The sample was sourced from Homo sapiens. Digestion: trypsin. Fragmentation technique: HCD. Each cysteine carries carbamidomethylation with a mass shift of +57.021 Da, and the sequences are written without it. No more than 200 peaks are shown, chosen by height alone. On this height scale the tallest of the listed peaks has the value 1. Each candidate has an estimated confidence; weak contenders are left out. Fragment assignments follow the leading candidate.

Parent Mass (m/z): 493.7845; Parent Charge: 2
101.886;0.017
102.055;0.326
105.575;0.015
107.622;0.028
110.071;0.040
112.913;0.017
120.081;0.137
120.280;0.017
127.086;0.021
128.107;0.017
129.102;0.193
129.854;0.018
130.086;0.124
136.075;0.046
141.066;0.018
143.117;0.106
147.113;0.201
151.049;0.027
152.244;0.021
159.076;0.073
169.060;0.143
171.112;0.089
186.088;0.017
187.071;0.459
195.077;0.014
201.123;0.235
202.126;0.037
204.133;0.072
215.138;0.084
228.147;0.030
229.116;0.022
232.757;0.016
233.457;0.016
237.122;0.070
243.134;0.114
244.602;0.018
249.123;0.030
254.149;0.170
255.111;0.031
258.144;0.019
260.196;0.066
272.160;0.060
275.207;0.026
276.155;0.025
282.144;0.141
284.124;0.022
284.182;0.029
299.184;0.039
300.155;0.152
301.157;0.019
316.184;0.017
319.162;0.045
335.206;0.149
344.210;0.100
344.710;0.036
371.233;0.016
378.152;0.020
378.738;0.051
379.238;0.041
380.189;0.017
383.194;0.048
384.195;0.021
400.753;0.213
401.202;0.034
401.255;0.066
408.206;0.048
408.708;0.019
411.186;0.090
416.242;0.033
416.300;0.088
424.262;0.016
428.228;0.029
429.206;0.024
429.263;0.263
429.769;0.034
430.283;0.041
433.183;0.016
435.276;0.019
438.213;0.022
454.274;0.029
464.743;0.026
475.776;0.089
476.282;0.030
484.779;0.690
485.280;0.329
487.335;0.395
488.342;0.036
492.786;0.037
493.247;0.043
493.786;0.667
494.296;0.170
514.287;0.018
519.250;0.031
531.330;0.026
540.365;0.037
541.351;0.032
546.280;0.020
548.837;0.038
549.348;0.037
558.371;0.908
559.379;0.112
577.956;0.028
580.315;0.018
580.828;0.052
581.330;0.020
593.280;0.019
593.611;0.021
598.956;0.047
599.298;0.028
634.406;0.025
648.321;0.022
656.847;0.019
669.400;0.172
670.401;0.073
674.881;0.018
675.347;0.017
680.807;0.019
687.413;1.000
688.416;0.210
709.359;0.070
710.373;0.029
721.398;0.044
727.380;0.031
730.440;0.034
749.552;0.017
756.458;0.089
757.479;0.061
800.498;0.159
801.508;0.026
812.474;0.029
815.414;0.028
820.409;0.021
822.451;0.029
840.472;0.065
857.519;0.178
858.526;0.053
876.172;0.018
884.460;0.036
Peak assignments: 102.055 -> a1; 129.102 -> y1-H2O; 130.086 -> y1-NH3; 143.117 -> int(GL-CO); 147.113 -> y1; 159.076 -> a2; 169.060 -> b2-H2O; 171.112 -> int(GL); 187.071 -> b2; 215.138 -> int(LE-CO); 228.147 -> int(AR); 243.134 -> int(LE); 260.196 -> y2; 272.160 -> a3; 282.144 -> b3-H2O; 299.184 -> int(AAR); 300.155 -> b3; 301.157 -> b3+i; 335.206 -> y6-H2O^2; 344.210 -> y6^2; 344.710 -> y6^2+i; 400.753 -> y7^2; 401.255 -> y7^2+i; 411.186 -> b4-H2O; 416.300 -> y3; 428.228 -> int(EAAR); 429.263 -> y8^2; 429.769 -> y8^2+i; 484.779 -> precursor-H2O^2; 485.280 -> precursor-H2O^2+i; 487.335 -> y4; 488.342 -> y4+i; 493.786 -> precursor^2; 558.371 -> y5; 559.379 -> y5+i; 669.400 -> y6-H2O; 670.401 -> y6-H2O+i; 687.413 -> y6; 688.416 -> y6+i; 709.359 -> b7-H2O; 800.498 -> y7; 801.508 -> y7+i; 822.451 -> b8-H2O; 857.519 -> y8; 858.526 -> y8+i
Putative IDs:
1) EGLEAARLK: 0.99
Modifications: none | Precursor mass error: -1.2 ppm | From protein: Betaine--homocysteine S-methyltransferase 1 (BHMT, Q93088) | Residues: 233-241